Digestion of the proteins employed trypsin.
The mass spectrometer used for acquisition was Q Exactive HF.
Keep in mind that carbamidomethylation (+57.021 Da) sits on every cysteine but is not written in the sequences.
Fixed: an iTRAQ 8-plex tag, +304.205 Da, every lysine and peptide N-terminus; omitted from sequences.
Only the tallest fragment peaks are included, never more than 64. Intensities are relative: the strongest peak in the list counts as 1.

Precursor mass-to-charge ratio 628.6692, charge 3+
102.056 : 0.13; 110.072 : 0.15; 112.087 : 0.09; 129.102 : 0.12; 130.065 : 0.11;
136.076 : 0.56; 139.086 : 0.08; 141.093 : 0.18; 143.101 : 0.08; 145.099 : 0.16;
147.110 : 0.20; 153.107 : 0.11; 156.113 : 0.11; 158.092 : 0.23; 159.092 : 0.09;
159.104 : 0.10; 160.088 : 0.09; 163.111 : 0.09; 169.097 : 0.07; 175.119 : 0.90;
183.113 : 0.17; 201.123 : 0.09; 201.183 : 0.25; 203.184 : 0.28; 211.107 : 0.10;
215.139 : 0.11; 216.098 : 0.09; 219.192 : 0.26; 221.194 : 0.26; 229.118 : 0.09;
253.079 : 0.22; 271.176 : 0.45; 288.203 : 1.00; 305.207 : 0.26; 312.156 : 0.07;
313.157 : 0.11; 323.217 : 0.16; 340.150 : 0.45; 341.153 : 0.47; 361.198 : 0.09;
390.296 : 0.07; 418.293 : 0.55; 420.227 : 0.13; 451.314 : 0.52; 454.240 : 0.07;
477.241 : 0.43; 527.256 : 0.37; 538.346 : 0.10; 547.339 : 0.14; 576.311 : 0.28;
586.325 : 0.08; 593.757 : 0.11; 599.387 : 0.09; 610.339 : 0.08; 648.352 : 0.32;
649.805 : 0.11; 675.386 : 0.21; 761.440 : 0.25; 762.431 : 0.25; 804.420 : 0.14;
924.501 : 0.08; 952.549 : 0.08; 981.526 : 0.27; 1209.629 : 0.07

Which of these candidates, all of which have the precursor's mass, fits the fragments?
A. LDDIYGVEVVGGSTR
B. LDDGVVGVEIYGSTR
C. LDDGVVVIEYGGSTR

The answer is A. Looking at matched b and y ions, we get 12 for A, 4 for B and 5 for C.

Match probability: 0.99
Peak labels: 102.056 [imm(E)] | 112.087 [imm(R-NH3)] | 136.076 [imm(Y)] | 158.092 [y1-NH3] | 175.119 [y1] | 390.296 [a1] | 418.293 [b1] | 420.227 [y4] | 477.241 [y5] | 576.311 [y6] | 648.352 [b3] | 675.386 [y7] | 761.440 [b4] | 804.420 [y8] | 924.501 [b5] | 981.526 [b6] | 1209.629 [b8]